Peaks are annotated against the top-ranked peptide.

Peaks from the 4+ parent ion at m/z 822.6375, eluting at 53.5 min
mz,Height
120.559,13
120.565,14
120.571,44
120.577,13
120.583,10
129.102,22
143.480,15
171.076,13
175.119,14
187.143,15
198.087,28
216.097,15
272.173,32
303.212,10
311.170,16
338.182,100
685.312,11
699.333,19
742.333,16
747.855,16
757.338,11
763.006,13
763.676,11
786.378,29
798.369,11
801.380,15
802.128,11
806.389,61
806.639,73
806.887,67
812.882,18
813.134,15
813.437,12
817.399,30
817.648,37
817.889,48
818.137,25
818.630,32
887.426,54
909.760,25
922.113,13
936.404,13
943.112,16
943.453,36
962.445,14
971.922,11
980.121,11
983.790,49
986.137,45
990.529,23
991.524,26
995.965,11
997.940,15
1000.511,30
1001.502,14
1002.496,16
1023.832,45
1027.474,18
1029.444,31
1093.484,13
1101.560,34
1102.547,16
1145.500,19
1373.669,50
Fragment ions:
y1 175.119
y2 338.182
y6 786.378
prec-CH4SO^4 806.639
prec-CH4SO^4 M+1 806.887
prec-H2O^4 818.137
y7 887.426
y17^2 995.965
y8 1000.511
y9 1101.560
Leading candidate: [Carbamyl]-AADDRNETGRPATPTM[Oxidation]EADKTLTSVFDYR
Confidence: long shot
Precursor neutral mass: 3286.521 Da

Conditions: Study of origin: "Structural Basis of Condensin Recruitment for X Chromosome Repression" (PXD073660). The sample originates from Caenorhabditis elegans. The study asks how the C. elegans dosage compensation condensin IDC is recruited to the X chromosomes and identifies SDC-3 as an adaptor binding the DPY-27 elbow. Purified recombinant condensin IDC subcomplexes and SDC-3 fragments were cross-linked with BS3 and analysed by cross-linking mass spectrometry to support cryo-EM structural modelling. Recorded for this sample: treatment: BS3 cross-linking; dose: 0.5 mM BS3; extract: in-gel trypsin digest of cross-linked bands. Digestion of the proteins employed trypsin. Instrument of acquisition: Orbitrap Ascend.